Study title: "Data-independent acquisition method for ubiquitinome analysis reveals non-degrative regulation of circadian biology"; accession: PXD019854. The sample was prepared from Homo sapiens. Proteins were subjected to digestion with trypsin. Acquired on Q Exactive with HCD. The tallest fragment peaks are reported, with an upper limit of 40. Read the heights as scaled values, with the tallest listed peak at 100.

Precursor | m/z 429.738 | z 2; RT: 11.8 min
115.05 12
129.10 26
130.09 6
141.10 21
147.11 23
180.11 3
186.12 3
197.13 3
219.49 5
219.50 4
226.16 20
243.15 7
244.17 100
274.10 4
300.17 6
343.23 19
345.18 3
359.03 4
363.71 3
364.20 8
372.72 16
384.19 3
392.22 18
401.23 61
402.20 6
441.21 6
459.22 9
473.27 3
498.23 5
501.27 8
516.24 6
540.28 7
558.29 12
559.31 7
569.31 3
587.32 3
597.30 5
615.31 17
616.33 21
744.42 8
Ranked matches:
- K[+114.0429]GTDVPK [99%]
Chemical formula: C36H63N11O13; Calculated mass: 857.4607 Da; Bond coverage: 5 of 6; Neutral mass: 857.461 Da
What each peak is:
115.05 12 ?
129.10 26 y1-18
130.09 6 y1-17
141.10 21 ?
147.11 23 y1
180.11 3 ?
186.12 3 ?
197.13 3 internal VP
219.49 5 ?
219.50 4 ?
226.16 20 y2-18
243.15 7 ?
244.17 100 y2
274.10 4 internal GTD
300.17 6 b2
343.23 19 y3
345.18 3 ?
359.03 4 ?
363.71 3 ?
364.20 8 ?
372.72 16 ?
384.19 3 b3-17
392.22 18 ?
401.23 61 ?
402.20 6 ?
441.21 6 ?
459.22 9 ?
473.27 3 ?
498.23 5 b4-18
501.27 8 ?
516.24 6 b4
540.28 7 ?
558.29 12 ?
559.31 7 y5
569.31 3 ?
587.32 3 a5
597.30 5 b5-18
615.31 17 b5
616.33 21 y6
744.42 8 ?